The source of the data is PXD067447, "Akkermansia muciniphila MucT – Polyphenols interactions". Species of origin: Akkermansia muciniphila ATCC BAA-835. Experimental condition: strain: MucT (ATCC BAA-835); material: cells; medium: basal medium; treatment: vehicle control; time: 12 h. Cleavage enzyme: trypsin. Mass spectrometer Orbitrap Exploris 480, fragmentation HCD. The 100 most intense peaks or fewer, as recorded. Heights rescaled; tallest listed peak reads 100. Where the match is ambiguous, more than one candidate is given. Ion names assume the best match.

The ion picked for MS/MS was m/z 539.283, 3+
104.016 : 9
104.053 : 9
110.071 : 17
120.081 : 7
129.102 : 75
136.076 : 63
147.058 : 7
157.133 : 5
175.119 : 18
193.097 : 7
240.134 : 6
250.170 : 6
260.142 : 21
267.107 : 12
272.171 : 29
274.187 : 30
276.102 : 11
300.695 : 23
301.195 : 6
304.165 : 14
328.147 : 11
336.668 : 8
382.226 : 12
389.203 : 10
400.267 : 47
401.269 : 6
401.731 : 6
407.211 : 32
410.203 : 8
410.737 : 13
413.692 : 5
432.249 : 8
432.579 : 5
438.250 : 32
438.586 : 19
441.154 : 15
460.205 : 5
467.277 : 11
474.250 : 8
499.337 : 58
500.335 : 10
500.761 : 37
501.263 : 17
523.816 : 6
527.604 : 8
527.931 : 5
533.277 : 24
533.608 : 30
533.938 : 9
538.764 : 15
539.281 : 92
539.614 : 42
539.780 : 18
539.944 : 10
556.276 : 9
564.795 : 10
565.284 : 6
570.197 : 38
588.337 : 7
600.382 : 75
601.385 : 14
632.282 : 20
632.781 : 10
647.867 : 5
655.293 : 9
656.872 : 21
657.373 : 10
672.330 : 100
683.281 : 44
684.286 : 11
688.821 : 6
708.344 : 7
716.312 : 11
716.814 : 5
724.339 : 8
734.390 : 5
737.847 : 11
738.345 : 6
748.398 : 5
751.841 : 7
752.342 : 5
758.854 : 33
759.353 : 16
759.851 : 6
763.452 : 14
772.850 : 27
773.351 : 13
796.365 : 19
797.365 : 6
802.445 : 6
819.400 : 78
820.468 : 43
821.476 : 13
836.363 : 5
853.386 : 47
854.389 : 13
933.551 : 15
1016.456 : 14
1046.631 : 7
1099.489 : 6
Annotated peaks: y1 175.119; y2 272.171; y3 400.267; y4 499.337; y4++ 250.170; y5 600.382; y5++ 300.695; y6 763.452; y6++ 382.226; y7 820.468; y7++ 410.737; y8 933.551; y8++ 467.277; y9 1046.631; y9++ 523.816; y10++ 588.337; y11++ 656.872; y11+++ 438.250; b3 441.154; b4 570.197; b5 683.281; b6 796.365; b7 853.386; b8 1016.456; y7-H2O++ 401.731; y11-H2O++ 647.867; b9-H2O 1099.489; a1 147.058; a2 276.102; p-H2O+++ 533.277; p-NH3+++ 533.608; p+++ 539.281; int(EH) 267.107; imm. H 110.071; imm. Y 136.076; y5++ isotope 301.195; y3 isotope 401.269; y11+++ isotope 438.586; p-NH3+++ isotope 533.938; p+++ isotope 539.614; p+++ 2nd isotope 539.944; y5 isotope 601.385; y11++ isotope 657.373; b5 isotope 684.286; b6 isotope 797.365; y7 isotope 821.476; b7 isotope 854.389
Putative IDs:
1. C[Propionamide]EHEILGYTVKPR: 70%
Neutral mass: 1614.827 Da